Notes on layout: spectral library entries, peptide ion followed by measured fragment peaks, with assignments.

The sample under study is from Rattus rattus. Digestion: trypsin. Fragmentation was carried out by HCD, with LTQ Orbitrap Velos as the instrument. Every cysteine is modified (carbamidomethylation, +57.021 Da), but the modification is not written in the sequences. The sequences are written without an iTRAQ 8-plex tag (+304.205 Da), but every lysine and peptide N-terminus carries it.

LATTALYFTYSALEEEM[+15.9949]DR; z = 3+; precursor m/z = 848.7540
136.076 | 100 imm(Y)
145.101 | 2
175.119 | 22 y1
201.185 | 3
221.129 | 4 int(FT-CO)
231.113 | 7 int(FT-H2O)
233.092 | 5
237.124 | 9 int(TY-CO)
243.134 | 2 int(LE)
249.123 | 9 int(FT)
265.119 | 3 int(TY)
283.144 | 7 int(YF-CO)
290.146 | 5 y2
304.129 | 4
305.209 | 3 whole tag
311.139 | 3 int(YF)
328.206 | 14
334.140 | 10
337.211 | 10
366.181 | 3
372.730 | 28
373.184 | 7 y3-CH4SO
381.735 | 13
394.176 | 14 int(YFT-H2O)
412.187 | 4 int(YFT)
418.292 | 22 b1
429.089 | 10
437.180 | 5 y3
438.277 | 13
445.120 | 47
489.329 | 14 b2
502.225 | 9 y4-CH4SO
519.809 | 7
566.224 | 8 y4
572.366 | 4 b3-H2O
590.377 | 9 b3
613.258 | 3
631.268 | 15 y5-CH4SO
643.867 | 6
647.396 | 2
673.414 | 13 b4-H2O
691.426 | 14 b4
695.267 | 12 y5
718.436 | 3
734.470 | 5 a5
742.299 | 4
744.451 | 15 b5-H2O
760.312 | 21 y6-CH4SO
761.465 | 3
762.462 | 65 b5
806.300 | 3 y6-H2O
824.309 | 16 y6
873.395 | 21 y7-CH4SO
875.546 | 90 b6
937.393 | 12 y7
944.433 | 15 y8-CH4SO
1008.429 | 6 y8
1010.611 | 4 a7
1031.464 | 19 y9-CH4SO
1038.609 | 31 b7
1095.462 | 7 y9
1185.679 | 4 b8
1194.528 | 5 y10-CH4SO
1268.724 | 3 b9-H2O
How sure: confident, 99%

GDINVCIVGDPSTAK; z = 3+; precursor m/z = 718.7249
129.102 | 3 int(VG-CO)
133.043 | 25 imm(C(cam))
136.075 | 2
139.087 | 4
141.094 | 6
143.101 | 5
145.108 | 7
147.109 | 5
149.116 | 3
157.097 | 9 int(VG)
159.104 | 2
161.110 | 2
167.081 | 6 int(PS-H2O)
169.097 | 3
175.119 | 5
185.092 | 9 int(PS)
185.165 | 5
201.184 | 20
203.183 | 13
205.190 | 7
215.121 | 2
219.194 | 14
221.194 | 8
223.201 | 3
228.133 | 2 int(IN)
246.127 | 12 int(CI-CO)
250.118 | 3
266.113 | 4
268.129 | 8
272.124 | 4 int(VGD)
274.122 | 6 int(CI)
281.678 | 3
283.140 | 6
295.675 | 3
304.169 | 3
305.209 | 7 whole tag
352.697 | 5
362.230 | 9 b1
402.229 | 7
404.244 | 3 y5^2
428.229 | 5
436.741 | 6
445.120 | 12
451.315 | 30 y1
476.257 | 3
477.258 | 85 b2
503.282 | 2
522.352 | 15 y2
562.345 | 4 a3
590.342 | 30 b3
623.399 | 11 y3
676.388 | 5 a4
703.384 | 4
704.385 | 100 b4
710.432 | 10 y4
775.458 | 13 a5
802.463 | 2
803.453 | 33 b5
807.485 | 23 y5
872.474 | 31
935.488 | 8 a6
963.483 | 22 b6
979.528 | 3 y7
1076.572 | 2 b7
How sure: confident, 99%

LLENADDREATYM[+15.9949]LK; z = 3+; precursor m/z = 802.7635
110.072 | 5
129.102 | 5
130.086 | 4
136.076 | 24 imm(Y)
139.087 | 10
141.094 | 17
143.100 | 19
145.106 | 20
147.109 | 15
149.117 | 7
157.097 | 6
159.104 | 15
161.111 | 19
163.111 | 13
165.118 | 8
175.119 | 9
187.126 | 6
188.111 | 7
190.152 | 4
199.180 | 5
201.184 | 100
203.184 | 57
205.191 | 21
219.194 | 33
221.194 | 20
223.201 | 8
233.132 | 8
243.133 | 4
255.109 | 4
304.228 | 13
305.211 | 20 whole tag
313.192 | 4
388.258 | 3
390.300 | 15 a1
418.294 | 78 b1
420.235 | 6
429.090 | 12
445.120 | 74
451.315 | 28 y1
503.385 | 6 a2
531.378 | 18 b2
564.398 | 5 y2
593.302 | 4
634.370 | 8
647.434 | 8 y3-CH4SO
660.422 | 11 b3
691.885 | 8
692.370 | 5
708.331 | 6
757.879 | 7 b11-H2O^2
758.400 | 4
766.888 | 3 b11^2
767.393 | 5 b11^2 M+1
774.471 | 8 b4
834.432 | 9
834.918 | 5
845.501 | 5 b5
960.529 | 11 b6
963.520 | 7
1075.556 | 5 b7
1078.555 | 8
1250.558 | 6
1517.205 | 5
1518.081 | 4
How sure: confident, 99%

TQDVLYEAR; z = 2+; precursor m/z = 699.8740
101.071 | 7 imm(Q)
102.055 | 9 imm(E)
112.087 | 14 imm(R-NH3)
130.097 | 7
136.076 | 66 imm(Y)
139.087 | 9
140.082 | 11
141.094 | 16
143.101 | 17
145.102 | 18
146.060 | 10
147.108 | 10
157.098 | 6
158.092 | 52 y1-NH3
159.104 | 15
161.111 | 16
163.111 | 16
165.118 | 10
174.055 | 25
175.119 | 85 y1
181.061 | 7
185.165 | 6
186.124 | 6
187.108 | 13
187.126 | 7
201.184 | 57
202.050 | 23
203.184 | 24
205.100 | 6
205.190 | 10
213.160 | 8
215.103 | 8
219.194 | 11
226.082 | 7
227.066 | 7
229.130 | 18 y2-NH3
230.113 | 14
244.093 | 21
246.156 | 49 y2
249.159 | 17
255.145 | 31
265.118 | 12
271.108 | 15
272.172 | 20
277.155 | 8
293.112 | 15
304.228 | 9
328.111 | 7
343.161 | 11 int(QDV)
345.141 | 35
362.232 | 10
388.246 | 12
406.257 | 8 b1
429.088 | 14
431.158 | 11
434.253 | 10
445.120 | 100
445.251 | 19
473.214 | 46
544.253 | 10
603.325 | 14
631.331 | 7 b3-H2O
649.343 | 32 b3
750.411 | 8 y6
How sure: probable, 90%

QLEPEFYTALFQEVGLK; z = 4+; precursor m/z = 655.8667
101.071 | 2 imm(Q)
102.055 | 5 imm(E)
136.076 | 10 imm(Y)
139.086 | 1
141.094 | 3
143.101 | 2
143.117 | 2
145.103 | 3
147.109 | 3
149.117 | 1
153.108 | 2
165.103 | 2
199.108 | 3
201.184 | 6
203.184 | 4
205.192 | 2
217.136 | 2
219.195 | 5
221.194 | 4
223.200 | 2
227.103 | 9
233.165 | 2
241.083 | 1
243.133 | 2
247.108 | 2
258.108 | 3
259.108 | 1
276.135 | 5
282.703 | 1 y2^2
286.177 | 2 int(TAL)
305.210 | 4 whole tag
318.145 | 1
374.172 | 5 int(PEF)
394.177 | 3
405.176 | 2 int(FQE)
405.275 | 2 a1
429.089 | 14
433.269 | 24 b1
445.120 | 100
445.239 | 4
447.098 | 1
451.315 | 23 y1
509.236 | 1
518.355 | 2 a2
537.238 | 1 int(PEFY)
546.352 | 13 b2
548.368 | 1
564.397 | 3 y2
620.270 | 3
621.420 | 18 y3
647.398 | 3 a3
669.355 | 3
669.857 | 3
675.395 | 21 b3
683.348 | 2
691.309 | 2
709.315 | 3 int(PEFYTA)
720.489 | 5 y4
822.403 | 3
849.528 | 2 y5
901.492 | 9 b5
973.535 | 2 y14^2
1048.561 | 6 b6
1518.267 | 1
How sure: confident, 99%